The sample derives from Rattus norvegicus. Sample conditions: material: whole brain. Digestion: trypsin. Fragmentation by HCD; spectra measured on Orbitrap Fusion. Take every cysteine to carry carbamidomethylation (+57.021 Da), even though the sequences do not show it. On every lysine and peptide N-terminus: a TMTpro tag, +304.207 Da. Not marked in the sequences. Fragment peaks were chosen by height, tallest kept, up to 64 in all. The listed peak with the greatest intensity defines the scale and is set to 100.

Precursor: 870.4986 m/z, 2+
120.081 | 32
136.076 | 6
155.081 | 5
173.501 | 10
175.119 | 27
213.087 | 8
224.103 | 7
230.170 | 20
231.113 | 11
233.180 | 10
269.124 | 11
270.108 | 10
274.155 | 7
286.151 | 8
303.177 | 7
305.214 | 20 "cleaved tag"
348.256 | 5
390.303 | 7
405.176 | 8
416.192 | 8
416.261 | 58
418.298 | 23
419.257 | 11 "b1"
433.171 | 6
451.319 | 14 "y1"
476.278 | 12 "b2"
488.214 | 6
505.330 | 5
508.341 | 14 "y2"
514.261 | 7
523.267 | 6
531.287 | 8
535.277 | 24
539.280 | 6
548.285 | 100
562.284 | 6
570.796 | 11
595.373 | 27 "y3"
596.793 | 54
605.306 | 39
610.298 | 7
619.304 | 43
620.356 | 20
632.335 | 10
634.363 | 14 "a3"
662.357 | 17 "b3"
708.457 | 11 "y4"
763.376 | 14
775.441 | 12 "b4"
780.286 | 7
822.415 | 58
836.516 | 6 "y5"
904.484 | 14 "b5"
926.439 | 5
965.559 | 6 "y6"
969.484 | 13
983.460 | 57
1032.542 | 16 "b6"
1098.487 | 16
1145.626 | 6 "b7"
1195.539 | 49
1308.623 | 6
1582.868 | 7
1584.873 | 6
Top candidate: NGWLEQISGK
Confidence: confident, 99%
Molecular formula: C66[13C]14H128N16[15N]4O22 | Precursor error: -2.1 ppm | Matched intensity: 19% | Bond coverage: 9 of 9 | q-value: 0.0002 | Taxon: Rattus norvegicus | Precursor neutral mass: 1738.983 Da | Stretches of unproven order: none